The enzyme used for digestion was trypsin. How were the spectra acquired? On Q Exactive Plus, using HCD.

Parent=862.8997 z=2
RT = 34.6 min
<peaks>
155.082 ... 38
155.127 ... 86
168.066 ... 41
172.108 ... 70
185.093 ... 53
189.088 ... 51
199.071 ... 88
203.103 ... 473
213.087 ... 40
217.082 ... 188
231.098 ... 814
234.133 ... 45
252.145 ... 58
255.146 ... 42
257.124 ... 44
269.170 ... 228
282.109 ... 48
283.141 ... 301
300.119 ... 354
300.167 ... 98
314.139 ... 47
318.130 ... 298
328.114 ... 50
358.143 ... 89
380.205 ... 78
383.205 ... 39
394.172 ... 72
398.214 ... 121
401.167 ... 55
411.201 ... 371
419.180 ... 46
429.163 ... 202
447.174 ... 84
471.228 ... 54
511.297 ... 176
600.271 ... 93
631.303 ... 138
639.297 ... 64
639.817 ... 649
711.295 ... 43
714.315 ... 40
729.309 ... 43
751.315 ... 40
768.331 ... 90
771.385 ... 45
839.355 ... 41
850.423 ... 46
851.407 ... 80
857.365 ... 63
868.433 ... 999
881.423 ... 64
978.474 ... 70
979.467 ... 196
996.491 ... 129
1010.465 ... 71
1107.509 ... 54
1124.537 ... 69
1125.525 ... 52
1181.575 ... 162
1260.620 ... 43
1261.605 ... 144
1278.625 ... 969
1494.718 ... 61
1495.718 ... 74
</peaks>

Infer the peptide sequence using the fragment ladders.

Neutral precursor mass: 1723.785 Da, from m/z 862.8997 at charge 2+.

The y ions, taken from the C-terminus, build up from water plus a proton (19.018):
y1 155.127: +136.109 = K(+8.01)
y2 269.170: +114.043 = N
y3 398.214: +129.044 = E
y4 511.297: +113.083 = L/I
y6 771.385: +260.088 = tentatively E + M, order unknown
y7 868.433: +97.048 = P
y8 996.491: +128.058 = Q
y10 1181.575: +185.084 = tentatively A + N, or G + Q, order unknown
y11 1278.625: +97.050 = P
Subtract the last y ion from the whole peptide (MH+): 446.17 = an unassigned stretch

b series, read from the N-terminus, beginning at a proton (1.007):
b2 231.098: +230.091 = tentatively E + T, or M + V, order unknown
b3 318.130: +87.032 = S
b4 447.174: +129.044 = E
b ion 729.309: +282.135 = an unassigned stretch
b ion 857.365: +128.056 = Q

Result: [gap 230.091]SEP[gap 185.084]QP[gap 260.088]LENK[+8.0142], incomplete where a mass is shown. I and L are not distinguished.

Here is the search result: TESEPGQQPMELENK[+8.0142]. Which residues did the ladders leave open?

230.091 Da is TE, whose residues add up to 230.090.
185.084 Da is GQ, whose residues add up to 185.080.
260.088 Da is ME, whose residues add up to 260.083.
Peptide mass: 1723.781 Da (calculated).

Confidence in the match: secure, 99%
Fragment annotation: 868.433 y7; 1278.625 y11; 231.098 b2; 639.817 y11++; 203.103 a2; 411.201 internal-PGQQ; 300.119 b3-H2O; 283.141 internal-PGQ; 318.130 b3; 269.170 y2; 429.163 b4-H2O; 979.467 y8-NH3; 217.082 internal-ES; 511.297 y4; 1181.575 y10; 1261.605 y11-NH3; 631.303 y11-NH3++; 996.491 y8; 398.214 y3; 600.271 internal-PMELE; 358.143 internal-PME; 199.071 internal-ES-H2O; 155.127 y1; 447.174 b4; 851.407 y7-NH3; 380.205 y3-H2O; 978.474 y8-H2O; 639.297 internal-PGQQPM; 857.365 b8; 252.145 y2-NH3; 471.228 internal-PMEL; 189.088 internal-ES-CO; 419.180 a4; 850.423 y7-H2O; 771.385 y6; 257.124 internal-QQ; 711.295 b7-H2O; 729.309 b7; 1260.620 y11-H2O; 839.355 b8-H2O; 213.087 b2-H2O; 714.315 internal-PMELEN; 155.082 internal-PG